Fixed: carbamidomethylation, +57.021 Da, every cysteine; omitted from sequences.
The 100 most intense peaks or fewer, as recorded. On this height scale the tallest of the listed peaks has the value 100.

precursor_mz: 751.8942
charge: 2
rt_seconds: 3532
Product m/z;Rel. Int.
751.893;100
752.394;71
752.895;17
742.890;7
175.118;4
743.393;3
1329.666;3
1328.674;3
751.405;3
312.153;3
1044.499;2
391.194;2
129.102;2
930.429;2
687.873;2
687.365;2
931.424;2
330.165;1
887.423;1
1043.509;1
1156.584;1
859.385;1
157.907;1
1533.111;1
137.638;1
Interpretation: ESIILAAREESER - 90%
Molecular formula: C62H107N19O24 | Monoisotopic mass: 1501.7736 Da | Error: +0.1 ppm | Intensity explained: 95%
Assigned peaks: 175.118 y1+, 391.194 y3+, 687.365 y12++, 330.165 b3+, 1328.674 b12+, 859.385 y7-NH3+, 930.429 y8-NH3+, 1043.509 y9-NH3+, 1156.584 y10-NH3+, 312.153 b3-H2O+, 742.890 precursor-H2O++, 751.893 precursor++, 687.873 y12++ M+1, 743.393 precursor-H2O++ M+1, 752.394 precursor++ M+1, 752.895 precursor++ M+2, 931.424 y8-NH3+ M+1, 1329.666 b12+ M+1

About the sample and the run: Organism of origin: Bacillus atrophaeus ATCC 9372. Sample details: strain: ATCC 9372; material: spores; extract: SDS-PAGE single band, trypsin digest. Protease used: trypsin. For these measurements the instrument was Q Exactive HF.